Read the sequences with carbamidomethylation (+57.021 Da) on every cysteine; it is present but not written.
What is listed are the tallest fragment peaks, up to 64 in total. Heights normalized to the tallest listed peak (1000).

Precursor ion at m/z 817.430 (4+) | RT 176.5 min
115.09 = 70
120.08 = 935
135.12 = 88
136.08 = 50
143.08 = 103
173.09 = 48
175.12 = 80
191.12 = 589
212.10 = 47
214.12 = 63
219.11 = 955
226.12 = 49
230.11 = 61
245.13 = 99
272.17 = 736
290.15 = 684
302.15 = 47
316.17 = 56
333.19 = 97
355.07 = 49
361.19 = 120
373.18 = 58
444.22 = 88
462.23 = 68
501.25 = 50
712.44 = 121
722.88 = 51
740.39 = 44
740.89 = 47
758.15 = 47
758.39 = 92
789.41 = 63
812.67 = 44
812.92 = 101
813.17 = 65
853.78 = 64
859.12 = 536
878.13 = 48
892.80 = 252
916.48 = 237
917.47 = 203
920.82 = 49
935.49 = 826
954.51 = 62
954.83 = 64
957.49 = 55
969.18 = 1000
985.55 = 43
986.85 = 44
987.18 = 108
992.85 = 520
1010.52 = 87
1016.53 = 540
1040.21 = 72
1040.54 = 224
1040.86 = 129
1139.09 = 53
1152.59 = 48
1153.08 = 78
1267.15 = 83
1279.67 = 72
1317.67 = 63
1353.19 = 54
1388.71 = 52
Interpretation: FAAATGATPIAGRFTPGTFTNQIQAAFREPR picked at isotope +1
Confidence: 0.70
Other possibilities: FAAATGATPIAGRFTPGTFTN[Deamidated]QIQAAFREPR (confidence 0.10); FAAATGATPIAGRFTPGTFTNQ[Deamidated]IQAAFREPR (confidence 0.05); another sequence or form (confidence 0.15)
Organism: Homo sapiens
Identified fragments, taking the likeliest candidate:
115.09: int(AA-28)
120.08: immonium F
143.08: int(AA)
173.09: int(AT)
175.12: y1
191.12: a2
212.10: int(ATG-18)
214.12: int(AAA)
219.11: b2
230.11: int(ATG)
272.17: y2
290.15: b3
333.19: a4
361.19: b4
444.22: b5-18
462.23: b5
501.25: b6-18
758.39: y6-17
789.41: y13^2
812.67: prec-18^4
812.92: prec-17^4
813.17: prec-17^4 M+1
859.12: y23^3
892.80: y24^3
916.48: y25^3
935.49: y26^3
954.51: b11-18
957.49: y8-17
969.18: y27^3
992.85: y28^3
1016.53: y29^3
1040.21: y30^3
1040.54: y30^3 M+1
1139.09: y20-17^2
1279.67: y23-17^2

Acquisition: The sample comes from Homo sapiens. Enzyme: trypsin. Fragmentation mode: HCD.